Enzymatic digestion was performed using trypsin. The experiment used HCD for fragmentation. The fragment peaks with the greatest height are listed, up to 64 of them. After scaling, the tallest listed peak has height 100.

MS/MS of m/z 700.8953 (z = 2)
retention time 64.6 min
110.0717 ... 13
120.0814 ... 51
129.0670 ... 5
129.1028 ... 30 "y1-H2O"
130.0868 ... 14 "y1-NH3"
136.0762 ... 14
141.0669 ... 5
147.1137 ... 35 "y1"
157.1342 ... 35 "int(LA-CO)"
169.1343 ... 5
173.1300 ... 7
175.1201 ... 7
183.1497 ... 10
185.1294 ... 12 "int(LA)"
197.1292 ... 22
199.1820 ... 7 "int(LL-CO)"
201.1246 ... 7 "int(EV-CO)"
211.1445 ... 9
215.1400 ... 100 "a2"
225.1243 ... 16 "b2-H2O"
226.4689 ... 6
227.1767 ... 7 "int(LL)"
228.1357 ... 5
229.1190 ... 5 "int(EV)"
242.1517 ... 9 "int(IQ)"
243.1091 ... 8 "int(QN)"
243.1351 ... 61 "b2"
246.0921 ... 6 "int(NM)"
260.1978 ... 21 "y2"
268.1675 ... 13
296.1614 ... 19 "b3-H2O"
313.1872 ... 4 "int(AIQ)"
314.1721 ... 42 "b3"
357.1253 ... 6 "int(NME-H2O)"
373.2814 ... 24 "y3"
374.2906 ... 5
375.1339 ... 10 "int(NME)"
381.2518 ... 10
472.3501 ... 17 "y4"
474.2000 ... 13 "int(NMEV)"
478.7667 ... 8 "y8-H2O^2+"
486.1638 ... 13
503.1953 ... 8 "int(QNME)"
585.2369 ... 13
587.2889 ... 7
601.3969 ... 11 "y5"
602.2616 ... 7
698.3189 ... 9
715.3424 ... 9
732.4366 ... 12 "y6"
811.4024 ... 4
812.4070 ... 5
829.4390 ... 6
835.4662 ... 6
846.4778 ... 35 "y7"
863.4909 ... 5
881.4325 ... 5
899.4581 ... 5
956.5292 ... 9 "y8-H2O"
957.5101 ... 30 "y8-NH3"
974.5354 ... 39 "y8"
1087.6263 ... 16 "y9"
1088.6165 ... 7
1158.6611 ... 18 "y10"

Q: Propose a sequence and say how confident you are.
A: ELAIQNMEVLLK
Reliability: confident

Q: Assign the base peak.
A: m/z 215.1400 is a2: the first 2 residues (EL), charge 1+, minus CO.

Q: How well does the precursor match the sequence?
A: Referenced to the computed m/z of 700.8945, the error is +1.1 ppm.